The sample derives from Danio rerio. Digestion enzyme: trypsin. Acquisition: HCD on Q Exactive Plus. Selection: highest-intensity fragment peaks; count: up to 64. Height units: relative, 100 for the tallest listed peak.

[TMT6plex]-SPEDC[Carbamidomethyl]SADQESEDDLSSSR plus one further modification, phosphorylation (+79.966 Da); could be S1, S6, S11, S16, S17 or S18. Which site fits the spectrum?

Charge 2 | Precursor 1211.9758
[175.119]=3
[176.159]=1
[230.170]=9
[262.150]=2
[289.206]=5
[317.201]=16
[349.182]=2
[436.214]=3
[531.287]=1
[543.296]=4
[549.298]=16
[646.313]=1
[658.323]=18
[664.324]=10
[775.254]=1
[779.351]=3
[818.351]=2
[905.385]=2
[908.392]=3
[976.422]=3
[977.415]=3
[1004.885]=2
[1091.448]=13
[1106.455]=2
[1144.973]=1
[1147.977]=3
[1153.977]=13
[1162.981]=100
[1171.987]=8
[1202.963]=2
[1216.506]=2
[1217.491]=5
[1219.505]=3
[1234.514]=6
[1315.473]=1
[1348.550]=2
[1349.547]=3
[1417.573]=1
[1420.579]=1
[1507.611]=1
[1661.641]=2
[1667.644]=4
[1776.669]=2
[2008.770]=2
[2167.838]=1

The ion evidence from b7 at 976.422, b8 at 1091.448 and b9 at 1219.505 matches a modified S11 and not a modification on S6. Agreement with y4 at 436.214, y5 at 549.298 and y6 at 664.324 is found for S11 but not for S16. Agreement with y4 at 436.214, y5 at 549.298 and y6 at 664.324 is found for S11 but not for S17. Assigned site S11: [TMT6plex]-SPEDC[Carbamidomethyl]SADQES[Phospho]EDDLSSSR.

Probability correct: 99%
Assignments: 175.12 is y1, 262.15 is y2, 349.18 is y3, 436.21 is y4, 549.30 is y5, 664.32 is y6, 779.35 is y7, 908.39 is y8, 317.20 is b1, 543.30 is b3, 658.32 is b4, 818.35 is b5, 905.39 is b6, 976.42 is b7, 1091.45 is b8, 1219.51 is b9, 1348.55 is b10, 531.29 is y5-H2O, 646.31 is y6-H2O, 977.42 is y9-H3PO4, 1106.46 is y10-H3PO4, 1234.51 is y11-H3PO4, 1315.47 is y11-NH3, 1349.55 is y12-H3PO4, 1420.58 is y13-H3PO4, 1507.61 is y14-H3PO4, 1667.64 is y15-H3PO4, 2008.77 is y18-H3PO4, 1004.89 is y18-H3PO4(2+), 1417.57 is b11-H3PO4, 1661.64 is b13-H3PO4, 1776.67 is b14-H3PO4, 289.21 is a1, 1162.98 is p-H3PO4(2+), 1202.96 is p-H2O(2+), 230.17 is cleaved tag